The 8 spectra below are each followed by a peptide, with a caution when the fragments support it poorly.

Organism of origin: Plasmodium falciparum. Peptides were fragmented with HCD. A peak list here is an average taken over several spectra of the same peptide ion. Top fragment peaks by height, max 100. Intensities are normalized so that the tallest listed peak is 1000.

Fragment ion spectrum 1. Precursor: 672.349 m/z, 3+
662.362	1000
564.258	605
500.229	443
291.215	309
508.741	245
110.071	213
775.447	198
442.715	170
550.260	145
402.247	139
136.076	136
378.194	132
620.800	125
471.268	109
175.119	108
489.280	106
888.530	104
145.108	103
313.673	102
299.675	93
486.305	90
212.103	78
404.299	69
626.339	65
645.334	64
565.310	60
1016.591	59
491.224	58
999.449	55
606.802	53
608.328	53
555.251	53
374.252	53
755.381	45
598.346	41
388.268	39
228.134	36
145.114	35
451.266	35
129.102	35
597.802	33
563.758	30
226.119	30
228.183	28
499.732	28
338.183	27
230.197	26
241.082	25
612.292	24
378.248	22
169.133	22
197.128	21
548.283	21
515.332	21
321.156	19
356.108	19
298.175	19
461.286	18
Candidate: [+144.1021]-SGLSHEEDQLIPNLYR [confident]
Bond coverage: 13 of 15
Peak labels:
| m/z | ion |
|---|---|
| 110.071 | imm H |
| 136.076 | imm Y |
| 145.108 | cleaved tag |
| 175.119 | y1+ |
| 212.103 | internal PN |
| 228.134 | internal NL |
| 313.673 | b5++ |
| 321.156 | y2-NH3+ |
| 338.183 | y2+ |
| 374.252 | a3+ |
| 378.194 | b6++ |
| 402.247 | b3+ |
| 442.715 | b7++ |
| 451.266 | y3+ |
| 461.286 | a4+ |
| 471.268 | b4-H2O+ |
| 489.280 | b4+ |
| 491.224 | b8-H2O++ |
| 500.229 | b8++ |
| 548.283 | y4-NH3+ |
| 555.251 | b9-H2O++ |
| 564.258 | b9++ |
| 565.310 | y4+ |
| 598.346 | a5+ |
| 608.328 | b5-H2O+ |
| 612.292 | b10-NH3++ |
| 620.800 | b10++ |
| 626.339 | b5+ |
| 645.334 | y5-NH3+ |
| 662.362 | y5+ |
| 755.381 | b6+ |
| 775.447 | y6+ |
| 888.530 | y7+ |
| 999.449 | b8+ |
| 1016.591 | y8+ |

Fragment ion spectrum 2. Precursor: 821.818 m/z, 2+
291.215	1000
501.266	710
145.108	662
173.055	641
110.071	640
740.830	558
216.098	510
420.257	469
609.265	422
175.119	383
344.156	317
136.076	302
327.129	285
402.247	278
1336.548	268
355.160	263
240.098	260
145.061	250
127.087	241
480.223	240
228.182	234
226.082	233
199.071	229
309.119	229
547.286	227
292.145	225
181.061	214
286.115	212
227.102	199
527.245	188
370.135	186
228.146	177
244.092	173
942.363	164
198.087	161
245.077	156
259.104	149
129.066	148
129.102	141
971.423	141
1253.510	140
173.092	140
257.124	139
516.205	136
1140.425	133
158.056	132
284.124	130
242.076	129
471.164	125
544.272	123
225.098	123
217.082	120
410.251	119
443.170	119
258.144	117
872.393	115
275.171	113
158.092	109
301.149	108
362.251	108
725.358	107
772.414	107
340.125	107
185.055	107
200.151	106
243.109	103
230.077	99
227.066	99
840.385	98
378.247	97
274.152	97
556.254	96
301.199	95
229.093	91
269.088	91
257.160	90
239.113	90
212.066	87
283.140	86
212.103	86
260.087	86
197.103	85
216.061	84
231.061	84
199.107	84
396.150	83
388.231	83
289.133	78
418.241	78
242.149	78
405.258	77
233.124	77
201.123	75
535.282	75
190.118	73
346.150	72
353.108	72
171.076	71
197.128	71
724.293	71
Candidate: [+144.1021]-M[+15.9949]LS[+79.9663]ESMDESSMR [likely]; else [+144.1021]-M[+15.9949]LSES[+79.9663]MDESSMR [unlikely]
Positional isomers that this scan does not fully resolve.
Peak labels (best match):
| m/z | ion |
|---|---|
| 145.108 | cleaved tag |
| 158.092 | y1-NH3+ |
| 175.119 | y1+ |
| 289.133 | y2-NH3+ |
| 292.145 | b1+ |
| 480.223 | y4+ |
| 609.265 | y5+ |
| 724.293 | y6+ |
| 942.363 | y8+ |
| 1140.425 | y10-H3PO4+ |
| 1253.510 | y11-H3PO4+ |

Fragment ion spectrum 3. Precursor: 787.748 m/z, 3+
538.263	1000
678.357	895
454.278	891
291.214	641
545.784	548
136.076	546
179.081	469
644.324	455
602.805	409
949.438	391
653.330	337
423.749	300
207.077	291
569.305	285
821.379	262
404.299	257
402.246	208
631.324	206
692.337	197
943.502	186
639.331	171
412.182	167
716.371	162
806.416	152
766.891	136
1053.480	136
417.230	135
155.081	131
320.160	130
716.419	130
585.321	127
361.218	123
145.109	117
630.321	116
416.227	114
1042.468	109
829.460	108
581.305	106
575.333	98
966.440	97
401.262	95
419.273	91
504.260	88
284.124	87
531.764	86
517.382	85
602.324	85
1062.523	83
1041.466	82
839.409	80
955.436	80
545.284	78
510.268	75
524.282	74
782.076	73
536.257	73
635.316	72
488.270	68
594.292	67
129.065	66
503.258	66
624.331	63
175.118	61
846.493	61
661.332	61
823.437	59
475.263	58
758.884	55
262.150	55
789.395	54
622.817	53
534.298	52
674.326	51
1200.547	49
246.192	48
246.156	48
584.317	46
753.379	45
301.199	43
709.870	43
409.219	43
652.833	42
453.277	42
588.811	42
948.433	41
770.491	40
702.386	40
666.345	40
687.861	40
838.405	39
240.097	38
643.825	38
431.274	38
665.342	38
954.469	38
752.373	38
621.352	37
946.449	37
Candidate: [+144.1021]-SNLK[+144.1021]DEDNTINLFDYK[+144.1021] [confident]
Bond coverage: 11 of 15; Source protein: MATH and LRR domain-containing protein PFE0570w (PFE0570w, Q8I3Z1); Protein positions: 5205-5220
Peak labels:
| m/z | ion |
|---|---|
| 136.076 | imm Y |
| 145.109 | cleaved tag |
| 291.214 | y1+ |
| 423.749 | b5++ |
| 431.274 | a3+ |
| 454.278 | y2+ |
| 488.270 | b6++ |
| 545.784 | b7++ |
| 569.305 | y3+ |
| 594.292 | b8-NH3++ |
| 602.805 | b8++ |
| 644.324 | b9-H2O++ |
| 653.330 | b9++ |
| 709.870 | b10++ |
| 716.371 | y4+ |
| 766.891 | b11++ |
| 782.076 | precursor-NH3+++ |
| 823.437 | b12++ |
| 829.460 | y5+ |
| 846.493 | b5+ |
| 943.502 | y6+ |

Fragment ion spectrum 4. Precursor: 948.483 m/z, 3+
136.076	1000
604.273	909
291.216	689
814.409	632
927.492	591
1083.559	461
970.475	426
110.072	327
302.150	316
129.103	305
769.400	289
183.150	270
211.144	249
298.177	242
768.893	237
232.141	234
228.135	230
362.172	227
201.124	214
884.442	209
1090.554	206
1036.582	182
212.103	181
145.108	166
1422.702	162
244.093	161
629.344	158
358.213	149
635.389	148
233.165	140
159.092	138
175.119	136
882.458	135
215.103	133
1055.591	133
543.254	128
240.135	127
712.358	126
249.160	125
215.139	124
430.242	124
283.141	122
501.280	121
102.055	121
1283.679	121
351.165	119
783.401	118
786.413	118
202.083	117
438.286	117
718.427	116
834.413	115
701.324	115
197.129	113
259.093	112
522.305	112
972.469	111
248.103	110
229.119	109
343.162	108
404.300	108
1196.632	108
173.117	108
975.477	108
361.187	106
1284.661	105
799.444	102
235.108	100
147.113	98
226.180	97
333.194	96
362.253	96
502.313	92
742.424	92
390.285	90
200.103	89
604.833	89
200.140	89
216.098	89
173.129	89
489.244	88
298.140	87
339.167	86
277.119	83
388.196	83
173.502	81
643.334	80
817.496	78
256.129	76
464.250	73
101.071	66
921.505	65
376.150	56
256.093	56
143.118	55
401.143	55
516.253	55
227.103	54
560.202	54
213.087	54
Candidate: [+144.1021]-NETDPLIYINENSILSNYNFIGR [confident]
Bond coverage: 14 of 22
Peak labels:
| m/z | ion |
|---|---|
| 102.055 | imm E |
| 136.076 | imm Y |
| 145.108 | cleaved tag |
| 173.117 | y3++ |
| 175.119 | y1+ |
| 232.141 | y2+ |
| 388.196 | b2+ |
| 489.244 | b3+ |
| 604.273 | b4+ |
| 701.324 | b5+ |
| 769.400 | y6+ |
| 786.413 | a6+ |
| 814.409 | b6+ |
| 927.492 | b7+ |
| 970.475 | y8+ |
| 1083.559 | y9+ |
| 1090.554 | b8+ |
| 1283.679 | y11+ |
| 1284.661 | y11+ M+1 |

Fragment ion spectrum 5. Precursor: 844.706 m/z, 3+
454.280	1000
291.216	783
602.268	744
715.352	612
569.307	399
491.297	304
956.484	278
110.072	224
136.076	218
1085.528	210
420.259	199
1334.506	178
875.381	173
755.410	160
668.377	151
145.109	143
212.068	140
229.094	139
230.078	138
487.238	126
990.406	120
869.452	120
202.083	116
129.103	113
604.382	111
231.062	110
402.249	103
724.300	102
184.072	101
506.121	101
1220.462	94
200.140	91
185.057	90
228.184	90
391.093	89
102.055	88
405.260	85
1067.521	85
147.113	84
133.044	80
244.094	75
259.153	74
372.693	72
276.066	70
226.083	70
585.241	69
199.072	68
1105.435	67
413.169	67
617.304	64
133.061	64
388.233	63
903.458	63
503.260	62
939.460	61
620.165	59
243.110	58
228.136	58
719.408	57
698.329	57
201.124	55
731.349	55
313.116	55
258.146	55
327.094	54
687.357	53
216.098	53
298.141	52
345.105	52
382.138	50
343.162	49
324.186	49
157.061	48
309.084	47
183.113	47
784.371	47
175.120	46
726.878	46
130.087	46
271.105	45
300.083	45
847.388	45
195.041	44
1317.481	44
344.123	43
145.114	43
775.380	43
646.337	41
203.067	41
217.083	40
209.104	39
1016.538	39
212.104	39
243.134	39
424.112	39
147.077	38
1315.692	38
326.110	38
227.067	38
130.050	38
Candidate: [+144.1021]-NNNDIC[+57.0215]DDDNIESNSVDYK[+144.1021] [confident]
Bond coverage: 17 of 18
Peak labels:
| m/z | ion |
|---|---|
| 102.055 | imm E |
| 133.044 | imm C(cam) |
| 136.076 | imm Y |
| 145.109 | cleaved tag |
| 184.072 | internal SN-H2O |
| 199.072 | internal ES-H2O |
| 200.140 | internal NI-CO |
| 202.083 | internal SN |
| 203.067 | internal DD-CO |
| 217.083 | internal ES |
| 228.136 | internal NI |
| 229.094 | internal NN |
| 230.078 | internal ND |
| 231.062 | internal DD |
| 243.134 | internal IE |
| 259.153 | b1+ |
| 276.066 | internal C[+57.0215]D |
| 291.216 | y1+ |
| 343.162 | internal NDI |
| 344.123 | internal NND |
| 345.105 | internal DDN |
| 391.093 | internal C[+57.0215]DD |
| 454.280 | y2+ |
| 487.238 | b3+ |
| 506.121 | internal C[+57.0215]DDD |
| 569.307 | y3+ |
| 585.241 | b4-NH3+ |
| 602.268 | b4+ |
| 668.377 | y4+ |
| 687.357 | a5+ |
| 698.329 | b5-NH3+ |
| 715.352 | b5+ |
| 755.410 | y5+ |
| 847.388 | a6+ |
| 869.452 | y6+ |
| 875.381 | b6+ |
| 939.460 | y7-NH3+ |
| 956.484 | y7+ |
| 990.406 | b7+ |
| 1067.521 | y8-H2O+ |
| 1085.528 | y8+ |
| 1105.435 | b8+ |
| 1220.462 | b9+ |
| 1317.481 | b10-NH3+ |
| 1334.506 | b10+ |

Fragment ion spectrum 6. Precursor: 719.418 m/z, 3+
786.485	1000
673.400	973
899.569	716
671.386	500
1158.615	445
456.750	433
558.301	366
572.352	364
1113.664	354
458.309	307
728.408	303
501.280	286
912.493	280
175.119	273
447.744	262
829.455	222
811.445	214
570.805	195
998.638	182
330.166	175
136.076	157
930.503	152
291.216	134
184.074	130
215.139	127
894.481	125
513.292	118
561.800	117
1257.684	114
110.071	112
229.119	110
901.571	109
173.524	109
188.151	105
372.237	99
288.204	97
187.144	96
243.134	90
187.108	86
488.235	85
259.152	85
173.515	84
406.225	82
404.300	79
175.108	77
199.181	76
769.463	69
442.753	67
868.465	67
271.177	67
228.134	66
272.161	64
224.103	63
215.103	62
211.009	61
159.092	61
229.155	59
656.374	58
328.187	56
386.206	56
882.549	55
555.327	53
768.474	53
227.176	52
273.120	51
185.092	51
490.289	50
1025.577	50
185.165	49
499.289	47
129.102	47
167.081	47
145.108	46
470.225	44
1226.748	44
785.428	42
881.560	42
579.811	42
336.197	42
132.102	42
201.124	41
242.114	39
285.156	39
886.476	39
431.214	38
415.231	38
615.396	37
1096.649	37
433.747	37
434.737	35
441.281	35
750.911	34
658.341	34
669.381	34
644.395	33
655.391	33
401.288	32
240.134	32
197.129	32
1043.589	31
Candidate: [+144.1021]-NIEGLGTTIDVILTNGILR [confident]
Bond coverage: 18 of 18
Peak labels:
| m/z | ion |
|---|---|
| 145.108 | cleaved tag |
| 175.119 | y1+ |
| 187.108 | internal DV-CO |
| 187.144 | internal TI-CO |
| 197.129 | internal TI-H2O |
| 199.181 | internal IL-CO |
| 201.124 | internal ID-CO |
| 215.103 | internal DV |
| 215.139 | internal TI |
| 227.176 | internal IL |
| 228.134 | internal GLG |
| 229.119 | internal ID |
| 243.134 | internal IE |
| 259.152 | b1+ |
| 271.177 | y2-NH3+ |
| 272.161 | internal LGT |
| 273.120 | internal TNG |
| 285.156 | internal NGI |
| 288.204 | y2+ |
| 328.187 | internal IDV |
| 330.166 | internal TID |
| 372.237 | b2+ |
| 386.206 | internal LTNG |
| 401.288 | y3+ |
| 431.214 | internal TTID |
| 441.281 | y4-NH3+ |
| 458.309 | y4+ |
| 501.280 | b3+ |
| 555.327 | y5-NH3+ |
| 558.301 | b4+ |
| 572.352 | y5+ |
| 655.391 | y6-H2O+ |
| 656.374 | y6-NH3+ |
| 671.386 | b5+ |
| 673.400 | y6+ |
| 728.408 | b6+ |
| 768.474 | y7-H2O+ |
| 769.463 | y7-NH3+ |
| 786.485 | y7+ |
| 811.445 | b7-H2O+ |
| 829.455 | b7+ |
| 881.560 | y8-H2O+ |
| 882.549 | y8-NH3+ |
| 899.569 | y8+ |
| 912.493 | b8-H2O+ |
| 930.503 | b8+ |
| 998.638 | y9+ |
| 1025.577 | b9-H2O+ |
| 1043.589 | b9+ |
| 1113.664 | y10+ |
| 1158.615 | b10+ |
| 1226.748 | y11+ |
| 1257.684 | b11+ |

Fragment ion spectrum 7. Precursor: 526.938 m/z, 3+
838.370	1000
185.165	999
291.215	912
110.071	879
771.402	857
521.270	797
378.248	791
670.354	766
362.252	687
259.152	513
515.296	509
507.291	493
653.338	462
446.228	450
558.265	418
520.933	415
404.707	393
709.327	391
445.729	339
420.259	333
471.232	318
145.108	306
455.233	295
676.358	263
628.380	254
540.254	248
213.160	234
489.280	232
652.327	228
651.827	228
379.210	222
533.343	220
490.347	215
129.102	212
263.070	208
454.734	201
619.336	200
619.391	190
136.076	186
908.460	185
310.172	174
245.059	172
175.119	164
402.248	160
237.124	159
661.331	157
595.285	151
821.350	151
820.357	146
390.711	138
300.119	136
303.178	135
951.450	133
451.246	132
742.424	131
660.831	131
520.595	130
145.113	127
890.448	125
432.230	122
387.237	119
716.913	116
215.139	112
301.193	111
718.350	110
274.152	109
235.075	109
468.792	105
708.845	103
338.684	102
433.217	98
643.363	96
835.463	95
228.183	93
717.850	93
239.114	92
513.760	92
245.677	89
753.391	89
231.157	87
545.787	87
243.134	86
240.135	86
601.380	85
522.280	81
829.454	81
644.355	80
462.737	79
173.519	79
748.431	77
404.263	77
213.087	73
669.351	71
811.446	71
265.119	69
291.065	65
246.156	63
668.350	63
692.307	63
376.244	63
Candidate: [+144.1021]-NPDSLHTYESK[+144.1021] [confident]
Bond coverage: 9 of 10
Peak labels:
| m/z | ion |
|---|---|
| 110.071 | imm H |
| 136.076 | imm Y |
| 145.108 | cleaved tag |
| 213.087 | internal PD |
| 231.157 | a1+ |
| 237.124 | internal TY-CO |
| 239.114 | internal HT |
| 259.152 | b1+ |
| 265.119 | internal TY |
| 291.215 | y1+ |
| 300.119 | internal PDS |
| 378.248 | y2+ |
| 404.707 | b6++ |
| 445.729 | y6-H2O++ |
| 446.228 | b7-H2O++ |
| 454.734 | y6++ |
| 455.233 | b7++ |
| 471.232 | b3+ |
| 489.280 | y3-H2O+ |
| 507.291 | y3+ |
| 520.933 | precursor-H2O+++ |
| 540.254 | b4-H2O+ |
| 545.787 | y8-H2O++ |
| 558.265 | b4+ |
| 651.827 | y10-H2O++ |
| 652.327 | y10-H2O++ M+1 |
| 653.338 | b5-H2O+ |
| 660.831 | y10++ |
| 661.331 | y10++ M+1 |
| 670.354 | y4+ |
| 753.391 | y5-H2O+ |
| 771.402 | y5+ |
| 890.448 | y6-H2O+ |
| 908.460 | y6+ |

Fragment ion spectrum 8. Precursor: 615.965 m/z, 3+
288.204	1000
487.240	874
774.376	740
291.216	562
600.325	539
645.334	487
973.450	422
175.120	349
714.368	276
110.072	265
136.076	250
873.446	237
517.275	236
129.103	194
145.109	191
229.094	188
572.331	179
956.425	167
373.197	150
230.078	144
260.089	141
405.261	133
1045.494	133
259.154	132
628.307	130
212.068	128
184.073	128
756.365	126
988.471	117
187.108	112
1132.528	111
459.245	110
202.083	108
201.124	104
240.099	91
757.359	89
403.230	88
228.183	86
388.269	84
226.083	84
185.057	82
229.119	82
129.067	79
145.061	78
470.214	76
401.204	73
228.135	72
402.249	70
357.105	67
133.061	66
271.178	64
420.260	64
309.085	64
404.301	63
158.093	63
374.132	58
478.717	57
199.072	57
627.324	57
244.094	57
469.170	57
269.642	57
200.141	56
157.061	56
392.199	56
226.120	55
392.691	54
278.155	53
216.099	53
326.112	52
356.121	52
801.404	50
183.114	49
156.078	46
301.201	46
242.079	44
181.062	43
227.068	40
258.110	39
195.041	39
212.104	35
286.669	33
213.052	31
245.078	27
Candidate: [+144.1021]-NNNINSGDVEQNDIR [confident]
Bond coverage: 14 of 14
Peak labels:
| m/z | ion |
|---|---|
| 145.061 | internal SG |
| 145.109 | cleaved tag |
| 158.093 | y1-NH3+ |
| 175.120 | y1+ |
| 184.073 | internal NS-H2O |
| 200.141 | internal NI-CO |
| 201.124 | internal VE-CO |
| 202.083 | internal NS |
| 228.135 | internal NI |
| 229.094 | internal NN |
| 229.119 | internal VE |
| 230.078 | internal ND |
| 240.099 | internal EQ-H2O |
| 242.079 | internal SGD-H2O |
| 258.110 | internal EQ |
| 259.154 | b1+ |
| 260.089 | internal SGD |
| 271.178 | y2-NH3+ |
| 288.204 | y2+ |
| 373.197 | b2+ |
| 374.132 | internal NSGD |
| 403.230 | y3+ |
| 459.245 | a3+ |
| 470.214 | b3-NH3+ |
| 487.240 | b3+ |
| 517.275 | y4+ |
| 572.331 | a4+ |
| 600.325 | b4+ |
| 627.324 | y5-H2O+ |
| 628.307 | y5-NH3+ |
| 645.334 | y5+ |
| 714.368 | b5+ |
| 756.365 | y6-H2O+ |
| 757.359 | y6-H2O+ M+1 |
| 774.376 | y6+ |
| 801.404 | b6+ |
| 873.446 | y7+ |
| 956.425 | b8-NH3+ |
| 973.450 | b8+ |
| 988.471 | y8+ |
| 1045.494 | y9+ |
| 1132.528 | y10+ |